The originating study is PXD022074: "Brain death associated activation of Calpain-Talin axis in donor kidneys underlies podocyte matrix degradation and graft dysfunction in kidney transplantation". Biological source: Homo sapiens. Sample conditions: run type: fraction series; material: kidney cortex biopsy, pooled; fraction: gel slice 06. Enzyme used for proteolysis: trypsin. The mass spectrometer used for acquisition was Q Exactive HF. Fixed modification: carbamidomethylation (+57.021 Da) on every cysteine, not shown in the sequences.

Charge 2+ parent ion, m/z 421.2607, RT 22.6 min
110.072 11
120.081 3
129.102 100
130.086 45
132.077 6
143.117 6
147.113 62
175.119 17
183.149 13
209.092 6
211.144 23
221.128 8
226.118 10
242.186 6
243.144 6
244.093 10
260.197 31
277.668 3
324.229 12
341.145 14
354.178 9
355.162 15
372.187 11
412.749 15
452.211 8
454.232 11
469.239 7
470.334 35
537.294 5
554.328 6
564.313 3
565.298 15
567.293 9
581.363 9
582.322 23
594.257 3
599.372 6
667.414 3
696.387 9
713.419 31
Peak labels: y1-H2O+ = 129.102; y1+ = 147.113; y1-NH3+ = 130.086; y4+ = 470.334; y6+ = 713.419; y2+ = 260.197; b5+ = 582.322; internal PI = 211.144; precursor-NH3++ = 412.749; b5-NH3+ = 565.298; b3-NH3+ = 355.162; internal NEP = 341.145; internal PI-CO = 183.149; internal PII = 324.229; internal NEPI = 454.232; b3+ = 372.187; b2-NH3+ = 226.118; internal NE = 244.093; y5-H2O+ = 581.363; b3-H2O+ = 354.178; y6-NH3+ = 696.387; b4-NH3+ = 452.211; b4+ = 469.239; y5+ = 599.372; a5+ = 554.328; b2+ = 243.144; y2-H2O+ = 242.186; b5-H2O+ = 564.313
First choice: KNEPIIK
Estimated probability: 0.95
Other contenders: none
Calculated monoisotopic mass: 840.5069 Da
Intensity explained: 87%